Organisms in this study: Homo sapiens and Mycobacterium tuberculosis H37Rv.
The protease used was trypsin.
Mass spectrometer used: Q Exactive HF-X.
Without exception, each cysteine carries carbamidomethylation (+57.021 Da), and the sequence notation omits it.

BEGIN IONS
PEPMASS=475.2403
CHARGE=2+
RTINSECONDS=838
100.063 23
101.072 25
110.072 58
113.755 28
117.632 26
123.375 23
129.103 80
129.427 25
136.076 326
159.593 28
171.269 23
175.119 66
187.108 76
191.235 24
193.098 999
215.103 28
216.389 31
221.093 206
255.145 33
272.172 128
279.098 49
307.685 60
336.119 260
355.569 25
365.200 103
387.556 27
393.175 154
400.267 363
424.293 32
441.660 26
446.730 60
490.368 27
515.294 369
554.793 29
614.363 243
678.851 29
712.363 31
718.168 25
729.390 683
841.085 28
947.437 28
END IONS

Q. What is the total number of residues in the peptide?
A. Peptide length = 8 residues.

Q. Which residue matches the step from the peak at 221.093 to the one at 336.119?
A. It works out to 115.026, which fits aspartate (D) (residue mass 115.027).

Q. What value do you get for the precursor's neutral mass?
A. 948.466 Da, the result of (m/z minus 1.00728) times 2.

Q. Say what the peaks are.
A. {"175.119": "y1 +R", "272.172": "y2 +P", "400.267": "y3 +K", "515.294": "y4 +D", "614.363": "y5 +V", "307.685": "y5^2+", "729.390": "y6 +D", "365.200": "y6^2+", "446.730": "y7^2+ +Y", "221.093": "b2 +GY", "336.119": "b3 +D", "255.145": "y2-NH3", "712.363": "y6-NH3", "193.098": "a2", "187.108": "internal DV-CO", "215.103": "internal DV", "279.098": "internal YD", "136.076": "imm(Y)"}

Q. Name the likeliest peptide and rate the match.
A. GYDVDKPR (prob. 99%)

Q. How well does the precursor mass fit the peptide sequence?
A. A theoretical m/z of 475.2405 puts the error at -0.5 ppm.

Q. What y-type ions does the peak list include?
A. y1, y2, y3, y4, y5, y6 and y7.